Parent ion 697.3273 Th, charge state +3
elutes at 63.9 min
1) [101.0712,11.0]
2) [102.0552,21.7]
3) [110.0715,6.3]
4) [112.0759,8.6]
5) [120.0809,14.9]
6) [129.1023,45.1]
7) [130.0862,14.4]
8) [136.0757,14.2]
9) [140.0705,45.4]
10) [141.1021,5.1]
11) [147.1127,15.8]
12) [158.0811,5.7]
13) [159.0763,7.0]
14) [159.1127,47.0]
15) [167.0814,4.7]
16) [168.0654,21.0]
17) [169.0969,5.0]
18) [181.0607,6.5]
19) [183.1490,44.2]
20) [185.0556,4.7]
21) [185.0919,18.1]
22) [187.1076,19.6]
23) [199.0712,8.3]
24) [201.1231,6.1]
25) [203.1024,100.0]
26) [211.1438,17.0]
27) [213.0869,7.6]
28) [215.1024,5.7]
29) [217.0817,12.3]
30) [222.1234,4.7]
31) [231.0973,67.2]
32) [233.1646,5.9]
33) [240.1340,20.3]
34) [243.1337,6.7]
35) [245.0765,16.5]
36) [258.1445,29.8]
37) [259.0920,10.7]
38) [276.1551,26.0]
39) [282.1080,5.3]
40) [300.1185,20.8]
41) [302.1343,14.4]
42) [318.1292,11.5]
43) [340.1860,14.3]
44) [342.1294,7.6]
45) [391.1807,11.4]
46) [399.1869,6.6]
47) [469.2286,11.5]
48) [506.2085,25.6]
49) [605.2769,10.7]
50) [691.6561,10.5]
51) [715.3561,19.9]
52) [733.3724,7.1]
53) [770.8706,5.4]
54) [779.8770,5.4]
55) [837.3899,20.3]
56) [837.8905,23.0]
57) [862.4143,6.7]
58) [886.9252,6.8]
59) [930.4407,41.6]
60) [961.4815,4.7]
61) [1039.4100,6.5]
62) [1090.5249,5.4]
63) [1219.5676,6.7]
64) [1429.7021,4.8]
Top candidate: TESVDEPIEEVEKVN[+0.9840]DEK (99%)
Molecular formula: C87H140N20O39; Calculated mass: 2088.9587 Da; Precursor mass error: +0.7 ppm; Share of listed intensity explained: 79%; Cleavages seen: 15 of 17; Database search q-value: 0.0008; From protein: BMA-ENPL-1, isoform b (bma-enpl-1, A0A1P6C609); Residues: 294-311; Organism: Brugia malayi; Precursor neutral mass: 2088.960 Da; Order not fixed by the main ion series: T1-E2, P7-I8
Fragment assignments: 102.0552: immonium E; 129.1023: y1-H2O; 130.0862: y1-NH3; 147.1127: y1; 159.1127: internal SV-CO; 169.0969: internal SV-H2O; 183.1490: internal PI-CO; 187.1076: internal SV; 199.0712: internal ES-H2O; 203.1024: a2; 211.1438: internal PI; 213.0869: b2-H2O; 215.1024: internal VD; 217.0817: internal ES; 231.0973: b2; 243.1337: internal IE; 245.0765: internal DE; 258.1445: y2-H2O; 259.0920: internal EE; 276.1551: y2; 300.1185: b3-H2O; 302.1343: internal SVD; 318.1292: b3; 340.1860: internal EPI; 342.1294: internal DEP; 391.1807: y3; 399.1869: b4-H2O; 469.2286: internal EPIE; 506.2085: y4; 605.2769: y5; 691.6561: precursor-NH3^3; 715.3561: y12^2; 733.3724: y6; 770.8706: y13-H2O^2; 779.8770: y13^2; 837.3899: y14^2; 837.8905: y14^2 isotope; 862.4143: y7; 886.9252: y15^2; 930.4407: y16^2; 961.4815: y8; 1090.5249: y9; 1219.5676: y10; 1429.7021: y12

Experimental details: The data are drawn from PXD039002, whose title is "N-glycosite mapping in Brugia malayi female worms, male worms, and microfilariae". organism=Brugia malayi. Sample details: material: microfilariae; time: microfilariae; treatment: PNGase F deglycosylation in 18O water; extract: total tryptic peptides (no enrichment). The protease here was trypsin. How were the spectra acquired? On Q Exactive, using HCD.